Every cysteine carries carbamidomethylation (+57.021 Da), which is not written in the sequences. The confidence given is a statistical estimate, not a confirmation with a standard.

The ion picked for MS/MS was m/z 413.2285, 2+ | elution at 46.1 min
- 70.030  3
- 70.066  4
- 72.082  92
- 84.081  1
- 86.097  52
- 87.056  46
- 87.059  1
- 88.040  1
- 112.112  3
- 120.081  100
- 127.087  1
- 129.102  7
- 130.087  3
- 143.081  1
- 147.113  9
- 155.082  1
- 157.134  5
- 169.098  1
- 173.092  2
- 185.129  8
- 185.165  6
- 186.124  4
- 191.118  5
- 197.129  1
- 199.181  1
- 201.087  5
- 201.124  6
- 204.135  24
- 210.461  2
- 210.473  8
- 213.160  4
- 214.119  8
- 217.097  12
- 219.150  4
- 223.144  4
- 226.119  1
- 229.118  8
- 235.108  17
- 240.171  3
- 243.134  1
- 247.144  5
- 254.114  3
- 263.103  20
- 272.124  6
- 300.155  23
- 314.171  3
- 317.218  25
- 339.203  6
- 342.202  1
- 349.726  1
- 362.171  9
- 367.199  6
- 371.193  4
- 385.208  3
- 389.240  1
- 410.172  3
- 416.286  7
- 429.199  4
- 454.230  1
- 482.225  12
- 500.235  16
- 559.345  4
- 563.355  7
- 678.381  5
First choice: FDFVIGK - 99%
PTMs: none
Chemical formula: C41H60N8O10
Monoisotopic mass: 824.4432 Da
Precursor mass error: -1.0 ppm
Taxon: Synechocystis sp.
Measured neutral mass: 824.442 Da
Termini: one end was not made by the enzyme
What each peak is:
* 147.113 = y1 +K
* 204.135 = y2 +G
* 317.218 = y3 +I
* 416.286 = y4 +V
* 563.355 = y5 +F
* 678.381 = y6 +D
* 263.103 = b2 +FD
* 410.172 = b3 +F
* 129.102 = y1-18
* 130.087 = y1-17
* 186.124 = y2-18
* 235.108 = a2
* 185.165 = internal VI-28
* 213.160 = internal VI
* 219.150 = internal FV-28
* 247.144 = internal FV
* 362.171 = internal DFV
* 72.082 = imm(V)
* 84.081 = imm(K-17)
* 86.097 = imm(L/I)
* 88.040 = imm(D)
* 120.081 = imm(F)

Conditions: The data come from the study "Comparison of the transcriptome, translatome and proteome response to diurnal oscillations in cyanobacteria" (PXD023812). The sample derives from Synechocystis sp. PCC 6803 substr. GT-I. Experimental condition: strain: PCC 6803 substrain GT-I; material: cells; medium: BG-11; setting: turbidostat photobioreactor, artificial day-night light regime, 7% CO2. Cleavage enzyme: trypsin. Acquired on Q Exactive HF with HCD.